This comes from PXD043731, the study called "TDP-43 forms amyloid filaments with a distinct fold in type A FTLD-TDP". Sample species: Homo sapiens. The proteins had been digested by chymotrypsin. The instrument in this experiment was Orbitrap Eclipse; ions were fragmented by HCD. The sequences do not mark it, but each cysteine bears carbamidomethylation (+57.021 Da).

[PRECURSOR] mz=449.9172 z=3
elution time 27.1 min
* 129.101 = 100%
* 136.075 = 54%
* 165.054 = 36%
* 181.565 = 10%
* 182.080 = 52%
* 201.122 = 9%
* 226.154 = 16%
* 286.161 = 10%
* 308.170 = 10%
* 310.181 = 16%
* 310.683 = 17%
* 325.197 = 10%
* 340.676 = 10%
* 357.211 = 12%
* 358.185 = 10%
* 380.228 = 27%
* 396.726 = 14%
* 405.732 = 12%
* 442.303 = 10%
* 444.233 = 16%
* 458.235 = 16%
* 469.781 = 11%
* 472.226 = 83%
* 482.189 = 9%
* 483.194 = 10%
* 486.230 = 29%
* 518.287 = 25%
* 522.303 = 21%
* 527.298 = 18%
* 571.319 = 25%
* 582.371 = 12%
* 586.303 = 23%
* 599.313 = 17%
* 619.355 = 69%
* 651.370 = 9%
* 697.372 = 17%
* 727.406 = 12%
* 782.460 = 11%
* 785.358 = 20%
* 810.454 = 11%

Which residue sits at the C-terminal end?
Tyrosine, symbol Y.

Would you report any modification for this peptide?
No.

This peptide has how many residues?
Residues: 11.

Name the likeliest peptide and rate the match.
1. NRSNPKLKDLY, 0.99

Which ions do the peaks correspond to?
136.075  immonium Y
182.080  y1
340.676  b6-NH3^2+
357.211  internal-LKD
358.185  b3
396.726  b7-H2O^2+
405.732  b7^2+
444.233  a4
469.781  b8^2+
472.226  b4
518.287  b9-H2O^2+
527.298  b9^2+
651.370  y5
697.372  b6
782.460  a7
810.454  b7

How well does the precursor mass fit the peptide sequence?
The m/z should be 449.9175 in theory, so the error is -0.7 ppm.

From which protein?
FACT complex subunit SPT16 (SUPT16H, Q9Y5B9), residues 656 to 666.

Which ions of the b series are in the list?
b3, b4, b6, b7, b8 and b9.